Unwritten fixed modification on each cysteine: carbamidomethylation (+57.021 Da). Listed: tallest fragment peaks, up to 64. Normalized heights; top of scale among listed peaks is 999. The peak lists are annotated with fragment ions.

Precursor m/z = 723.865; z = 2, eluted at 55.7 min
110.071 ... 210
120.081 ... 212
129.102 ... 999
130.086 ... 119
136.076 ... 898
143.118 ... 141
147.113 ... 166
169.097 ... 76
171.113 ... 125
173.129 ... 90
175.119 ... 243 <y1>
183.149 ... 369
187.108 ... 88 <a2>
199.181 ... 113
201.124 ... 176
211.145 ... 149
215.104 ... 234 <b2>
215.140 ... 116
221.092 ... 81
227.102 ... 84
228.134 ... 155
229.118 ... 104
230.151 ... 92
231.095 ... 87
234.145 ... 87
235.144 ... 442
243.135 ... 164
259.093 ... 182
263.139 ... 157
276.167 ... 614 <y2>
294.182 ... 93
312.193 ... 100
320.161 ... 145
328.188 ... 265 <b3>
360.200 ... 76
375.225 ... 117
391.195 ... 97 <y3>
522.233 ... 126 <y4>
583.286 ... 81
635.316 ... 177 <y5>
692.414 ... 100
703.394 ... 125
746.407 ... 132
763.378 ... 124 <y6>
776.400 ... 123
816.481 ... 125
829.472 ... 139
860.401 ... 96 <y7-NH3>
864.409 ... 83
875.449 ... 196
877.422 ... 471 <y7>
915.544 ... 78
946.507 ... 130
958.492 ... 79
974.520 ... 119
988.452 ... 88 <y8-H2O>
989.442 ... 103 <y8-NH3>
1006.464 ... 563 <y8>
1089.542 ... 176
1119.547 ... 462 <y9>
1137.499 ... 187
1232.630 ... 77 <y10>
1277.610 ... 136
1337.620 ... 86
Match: VDILENQLMDTR, 0.99
Matched intensity: 32%
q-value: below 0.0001
Measured neutral mass: 1445.715 Da
Probably mixed in: VAGMDVELTVEER, 2+, precursor 724.36. Ions: b2 171.113, b3 228.134, y6 746.407, y7 875.449, y8 974.520, y9 1089.542, y11 1277.610

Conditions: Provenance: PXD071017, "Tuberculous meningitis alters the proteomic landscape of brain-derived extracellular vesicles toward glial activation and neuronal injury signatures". Derived from Oryctolagus cuniculus. Conditions of this sample: material: brain-derived extracellular vesicles. Digestion of the proteins employed trypsin. Spectrometer: Orbitrap Exploris 240.